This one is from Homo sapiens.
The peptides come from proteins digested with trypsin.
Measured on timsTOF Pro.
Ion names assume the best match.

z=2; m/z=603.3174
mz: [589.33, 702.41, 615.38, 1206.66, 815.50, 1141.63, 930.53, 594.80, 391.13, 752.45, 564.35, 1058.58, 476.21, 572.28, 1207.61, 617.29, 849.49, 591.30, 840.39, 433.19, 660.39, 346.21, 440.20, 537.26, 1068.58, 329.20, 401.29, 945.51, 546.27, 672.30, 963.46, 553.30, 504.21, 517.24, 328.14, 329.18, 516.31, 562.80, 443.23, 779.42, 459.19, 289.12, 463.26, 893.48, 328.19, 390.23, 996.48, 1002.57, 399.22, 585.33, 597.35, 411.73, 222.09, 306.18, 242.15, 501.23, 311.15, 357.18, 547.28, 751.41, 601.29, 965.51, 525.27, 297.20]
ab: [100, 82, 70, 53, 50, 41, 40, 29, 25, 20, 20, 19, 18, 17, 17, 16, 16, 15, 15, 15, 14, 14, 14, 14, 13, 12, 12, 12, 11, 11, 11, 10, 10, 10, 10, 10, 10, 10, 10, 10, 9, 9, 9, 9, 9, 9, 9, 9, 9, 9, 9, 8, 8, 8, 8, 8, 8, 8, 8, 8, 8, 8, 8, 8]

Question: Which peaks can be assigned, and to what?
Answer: [(346.21, "y3 +QAK"), (589.33, "y6 +GSV"), (702.41, "y7 +L"), (815.50, "y8 +L"), (930.53, "y9 +D"), (1058.58, "y11 +GA"), (391.13, "b4"), (504.21, "b5 +L"), (617.29, "b6 +L"), (329.18, "y3-NH3"), (476.21, "a5"), (594.80, "precursor-NH3++"), (357.18, "GADL internal"), (399.22, "DLLG internal")]

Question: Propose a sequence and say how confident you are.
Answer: M[Oxidation]GADLLGSVQAK
Estimated probability: 0.99